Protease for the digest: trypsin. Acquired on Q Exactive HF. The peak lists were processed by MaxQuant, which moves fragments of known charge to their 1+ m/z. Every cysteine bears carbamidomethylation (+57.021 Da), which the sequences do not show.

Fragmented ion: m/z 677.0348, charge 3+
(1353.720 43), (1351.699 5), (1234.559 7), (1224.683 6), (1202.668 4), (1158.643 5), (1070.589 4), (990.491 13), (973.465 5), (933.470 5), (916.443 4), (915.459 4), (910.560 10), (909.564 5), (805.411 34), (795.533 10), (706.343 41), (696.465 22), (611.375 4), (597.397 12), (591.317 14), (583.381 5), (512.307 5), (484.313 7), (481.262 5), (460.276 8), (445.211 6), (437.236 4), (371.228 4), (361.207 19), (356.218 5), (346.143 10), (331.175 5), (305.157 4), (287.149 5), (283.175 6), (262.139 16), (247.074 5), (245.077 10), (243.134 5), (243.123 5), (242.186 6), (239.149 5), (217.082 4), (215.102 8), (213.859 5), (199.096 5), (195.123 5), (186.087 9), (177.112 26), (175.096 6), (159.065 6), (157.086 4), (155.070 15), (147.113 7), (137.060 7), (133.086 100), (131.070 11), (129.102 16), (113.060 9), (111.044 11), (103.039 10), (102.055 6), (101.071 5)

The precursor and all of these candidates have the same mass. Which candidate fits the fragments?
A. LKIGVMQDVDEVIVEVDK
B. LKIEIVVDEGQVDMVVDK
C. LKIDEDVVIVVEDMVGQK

(B)
Matched b and y ions: 4 for A, 17 for B and 2 for C.

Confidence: almost certain, 99%
Peak labels:
- 147.11: y1
- 262.14: y2
- 361.21: y3
- 460.28: y4
- 591.32: y5
- 706.34: y6
- 805.41: y7
- 933.47: y8
- 990.49: y9
- 1234.56: y11
- 242.19: b2
- 484.31: b4
- 597.40: b5
- 696.47: b6
- 795.53: b7
- 910.56: b8
- 1224.68: b11
- 129.10: y1-H2O
- 915.46: y8-H2O
- 916.44: y8-NH3
- 973.47: y9-NH3
- 346.14: internal VDM
- 356.22: internal IEI
- 371.23: internal KIE
- 445.21: internal VDMV
- 101.07: Imm-Q
- 102.06: Imm-E